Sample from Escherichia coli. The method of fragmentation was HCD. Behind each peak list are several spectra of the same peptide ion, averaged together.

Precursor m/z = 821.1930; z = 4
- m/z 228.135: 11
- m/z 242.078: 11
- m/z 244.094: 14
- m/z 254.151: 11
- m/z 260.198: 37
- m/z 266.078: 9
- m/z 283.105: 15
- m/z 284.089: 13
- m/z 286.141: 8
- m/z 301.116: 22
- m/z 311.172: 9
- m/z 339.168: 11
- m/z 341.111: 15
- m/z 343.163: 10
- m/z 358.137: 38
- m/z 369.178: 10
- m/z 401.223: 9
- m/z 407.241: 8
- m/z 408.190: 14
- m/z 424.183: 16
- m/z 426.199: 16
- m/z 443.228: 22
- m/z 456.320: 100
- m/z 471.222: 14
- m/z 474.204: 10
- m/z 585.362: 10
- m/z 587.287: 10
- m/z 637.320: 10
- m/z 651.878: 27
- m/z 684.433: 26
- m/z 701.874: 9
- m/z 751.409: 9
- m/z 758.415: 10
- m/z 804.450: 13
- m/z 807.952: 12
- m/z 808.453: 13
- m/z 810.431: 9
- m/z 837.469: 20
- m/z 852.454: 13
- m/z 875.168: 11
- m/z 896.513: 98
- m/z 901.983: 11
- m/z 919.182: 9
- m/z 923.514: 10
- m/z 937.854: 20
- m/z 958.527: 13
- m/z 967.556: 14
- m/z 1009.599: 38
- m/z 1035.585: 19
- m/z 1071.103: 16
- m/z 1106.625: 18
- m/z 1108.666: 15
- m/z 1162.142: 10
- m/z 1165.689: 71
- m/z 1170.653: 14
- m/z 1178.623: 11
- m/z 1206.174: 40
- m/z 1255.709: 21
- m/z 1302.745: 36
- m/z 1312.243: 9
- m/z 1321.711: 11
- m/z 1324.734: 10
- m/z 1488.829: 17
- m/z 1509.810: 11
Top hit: NADGLGMLVAQAAHAFLLWHGVLPDVEPVIK, almost certain
Annotation:
228.135 → int(GLG)
244.094 → int(ADG)
260.198 → y2
283.105 → b3-H2O
284.089 → b3-NH3
286.141 → int(DGL)
301.116 → b3
341.111 → b4-NH3
343.163 → int(DGLG)
358.137 → b4
401.223 → int(GMLV)
407.241 → int(HGVL)
443.228 → a5
456.320 → y4
471.222 → b5
585.362 → y5
637.320 → int(PDVEPV)
651.878 → y12++
684.433 → y6
804.450 → y22+++
837.469 → y23+++
875.168 → y24+++
896.513 → y8
937.854 → y26+++
1009.599 → y9
1035.585 → y18++
1071.103 → y19++
1106.625 → y20++
1108.666 → y10
1162.142 → y21-NH3++
1165.689 → y11
1170.653 → y21++
1206.174 → y22++
1255.709 → y23++
1302.745 → y12
1312.243 → y24++
1488.829 → y13